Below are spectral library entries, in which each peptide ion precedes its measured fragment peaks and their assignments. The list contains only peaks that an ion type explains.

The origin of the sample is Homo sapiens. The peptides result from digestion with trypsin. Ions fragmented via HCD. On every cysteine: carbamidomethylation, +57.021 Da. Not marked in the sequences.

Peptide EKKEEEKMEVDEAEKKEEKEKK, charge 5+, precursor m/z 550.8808
[102.055:0.192] a1
[104.053:0.068] imm M
[129.102:1.000] y1-H2O
[130.086:0.102] y1-NH3
[147.113:0.133] y1
[240.134:0.285] b2-H2O
[258.144:0.060] b2
[261.090:0.059] ME internal
[275.207:0.092] y2
[322.192:0.083] y5-H2O 2+
[331.197:0.073] y5 2+
[416.237:0.111] y10 3+
[442.229:0.074] b7-H2O 2+
[459.251:0.068] y11 3+
[497.592:0.047] y12 3+
[507.749:0.055] b8-H2O 2+
[523.812:0.063] y8 2+
[547.278:0.611] precursor-H2O 5+
[547.479:0.854] precursor-NH3 5+
[547.679:0.750] precursor-NH3 5+ isotope
[547.879:0.442] precursor-NH3 5+ 2nd isotope
[548.080:0.202] precursor-NH3 5+ 3rd isotope
[572.270:0.082] b9-H2O 2+
[579.328:0.066] y9-H2O 2+
[588.333:0.092] y9 2+
[617.312:0.063] y15 3+
[621.804:0.052] b10-H2O 2+
[623.852:0.119] y10 2+
[626.313:0.071] b5-H2O
[644.323:0.048] b5
[679.317:0.129] b11-H2O 2+
[688.322:0.067] b11 2+
[688.374:0.054] y11 2+
[743.838:0.057] b12-H2O 2+
[745.888:0.098] y12 2+
[795.420:0.046] y13 2+
Confidence: high

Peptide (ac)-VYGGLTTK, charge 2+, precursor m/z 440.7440
[114.092:1.000] a1
[129.102:0.123] y1-H2O
[130.086:0.067] y1-NH3
[136.076:0.210] imm Y
[147.113:0.118] y1
[185.093:0.032] TT-H2O internal
[203.104:0.019] TT internal
[215.140:0.025] LT internal
[221.092:0.015] YG internal
[228.134:0.059] GGL internal
[230.150:0.031] y2-H2O
[248.161:0.166] y2
[277.155:0.347] a2
[278.114:0.041] YGG internal
[287.139:0.026] b2-H2O
[305.151:0.036] b2
[329.183:0.056] GGLT internal
[331.199:0.027] y3-H2O
[349.210:0.163] y3
[362.172:0.031] b3
[370.205:0.026] y7 2+
[419.194:0.083] b4
[519.315:0.073] y5
[558.328:0.062] y6-H2O
[576.337:0.757] y6
[721.395:0.025] y7-H2O
[739.400:0.444] y7
Confidence: high

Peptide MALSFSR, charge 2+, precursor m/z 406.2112
[120.081:0.047] imm F
[158.094:0.016] y1-NH3
[173.129:0.027] LS-CO internal
[175.090:0.551] a2
[175.119:0.076] y1
[201.123:0.045] LS internal
[203.085:0.468] b2
[245.124:0.020] y2-NH3
[262.150:0.022] y2
[316.169:0.080] b3
[409.220:0.156] y3
[479.227:0.015] y4-NH3
[496.252:0.593] y4
[591.326:0.024] y5-H2O
[609.336:1.000] y5
[662.363:0.029] y6-H2O
[680.374:0.517] y6
Confidence: high

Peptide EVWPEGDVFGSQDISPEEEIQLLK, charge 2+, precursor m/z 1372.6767
[129.102:0.058] y1-H2O
[147.112:0.169] y1
[159.091:1.000] imm W
[227.102:0.354] PE internal
[229.118:0.075] b2
[260.196:0.216] y2
[284.124:0.268] PEG internal
[356.144:0.052] PEE internal
[373.280:0.178] y3
[399.150:0.711] PEGD internal
[413.181:0.145] WPE internal
[415.197:0.170] b3
[485.186:0.074] PEEE internal
[498.218:0.265] PEGDV internal
[501.337:0.240] y4
[512.250:0.071] b4
[614.419:0.055] y5
[645.285:0.186] PEGDVF internal
[726.324:0.147] PEEEIQ internal
[743.462:0.079] y6
[795.322:0.052] b7-H2O
[813.349:0.146] b7
[872.510:0.117] y7
[912.406:0.148] b8
[1059.473:0.076] b9
[1098.600:0.413] y9
[1165.570:0.327] y21 2+
[1185.633:0.555] y10
[1258.603:0.165] y22 2+
[1259.113:0.397] y22 2+ isotope
[1298.714:0.157] y11
[1413.732:0.072] y12
[1414.741:0.072] y12 isotope
[1685.861:0.297] y15
[1832.906:0.163] y16
Confidence: fairly high

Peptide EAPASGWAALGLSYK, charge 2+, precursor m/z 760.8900
[129.103:0.233] y1-H2O
[136.075:0.553] imm Y
[141.102:0.424] AP-CO internal
[143.118:0.228] LG-CO internal
[147.113:0.271] y1
[159.092:0.141] imm W
[169.097:0.517] AP internal
[171.113:0.114] LG internal
[173.092:0.346] a2
[173.129:0.085] LS-CO internal
[185.128:0.149] AL internal
[201.087:0.122] b2
[201.125:0.218] LS internal
[238.118:0.243] PAS-H2O internal
[242.149:0.079] ALG internal
[256.129:0.273] PAS internal
[280.130:0.216] b3-H2O
[313.151:0.112] PASG internal
[351.166:0.107] b4-H2O
[397.209:0.314] y3
[499.230:0.236] PASGW internal
[567.310:0.427] y5
[652.346:0.227] y13-NH3 2+
[660.851:0.958] y13 2+
[661.353:1.000] y13 2+ isotope
[751.427:0.402] y7
[822.468:0.639] y8
[1008.544:0.124] y9
[1065.562:0.394] y10
[1152.602:0.523] y11
[1223.652:0.217] y12
Confidence: high

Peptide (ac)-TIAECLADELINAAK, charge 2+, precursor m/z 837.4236
[102.055:0.055] imm E
[116.071:0.200] a1
[129.103:0.304] y1-H2O
[130.086:0.078] y1-NH3
[133.043:0.135] imm C(cam)
[143.081:0.051] AA internal
[147.113:0.193] y1
[173.093:0.049] AE-CO internal
[186.087:0.046] NA internal
[201.087:0.178] AE internal
[201.123:0.058] y2-NH3
[218.150:0.143] y2
[229.154:0.520] a2
[239.139:1.000] b2-H2O
[246.127:0.076] CL-CO internal
[257.149:0.141] b2
[274.122:0.058] CL internal
[289.185:0.129] y3
[290.080:0.063] EC internal
[310.176:0.436] b3-H2O
[328.186:0.066] b3
[358.163:0.051] DEL internal
[361.117:0.236] AEC internal
[386.205:0.069] y4-NH3
[403.229:0.523] y4
[439.217:0.168] b4-H2O
[516.310:0.174] y5
[599.246:0.062] b5-H2O
[629.395:0.177] y6
[758.442:0.077] y7
[873.470:0.270] y8
[944.501:0.456] y9
[1057.588:0.183] y10
[1217.619:0.192] y11
[1346.672:0.129] y12
[1417.686:0.196] y13
Confidence: high